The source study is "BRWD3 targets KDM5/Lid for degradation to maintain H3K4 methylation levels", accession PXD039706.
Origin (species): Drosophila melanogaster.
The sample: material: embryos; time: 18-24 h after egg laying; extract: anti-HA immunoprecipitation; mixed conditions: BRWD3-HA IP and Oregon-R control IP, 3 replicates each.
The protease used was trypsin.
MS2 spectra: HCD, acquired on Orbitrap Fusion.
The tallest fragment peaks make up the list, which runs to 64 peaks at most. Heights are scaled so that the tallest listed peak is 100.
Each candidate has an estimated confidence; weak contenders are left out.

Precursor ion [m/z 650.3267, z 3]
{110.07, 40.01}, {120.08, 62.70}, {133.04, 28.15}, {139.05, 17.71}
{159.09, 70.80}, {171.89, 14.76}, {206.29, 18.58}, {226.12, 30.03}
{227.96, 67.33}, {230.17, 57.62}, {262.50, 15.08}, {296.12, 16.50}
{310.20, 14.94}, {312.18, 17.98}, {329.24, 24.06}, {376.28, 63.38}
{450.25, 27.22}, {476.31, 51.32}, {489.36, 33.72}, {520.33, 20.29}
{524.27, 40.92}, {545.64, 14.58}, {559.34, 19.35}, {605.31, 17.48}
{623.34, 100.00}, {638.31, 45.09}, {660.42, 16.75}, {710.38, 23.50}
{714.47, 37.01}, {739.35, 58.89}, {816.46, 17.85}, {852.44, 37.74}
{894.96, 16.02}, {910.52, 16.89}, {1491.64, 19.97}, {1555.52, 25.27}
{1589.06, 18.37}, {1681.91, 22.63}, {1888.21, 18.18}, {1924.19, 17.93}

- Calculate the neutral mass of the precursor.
  (m/z − 1.00728) × 3 = 1947.958 Da.

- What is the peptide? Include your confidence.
  [+229.1629]-VFM[+15.9949]SC[+57.0215]NLITGMFQR (99%)

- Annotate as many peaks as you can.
  450.25 y3
638.31 y5
739.35 y6
852.44 y7
329.24 b1
476.31 b2
623.34 b3
710.38 b4
559.34 b3-CH4SO
120.08 imm(F)
133.04 imm(C(cam))
230.17 whole tag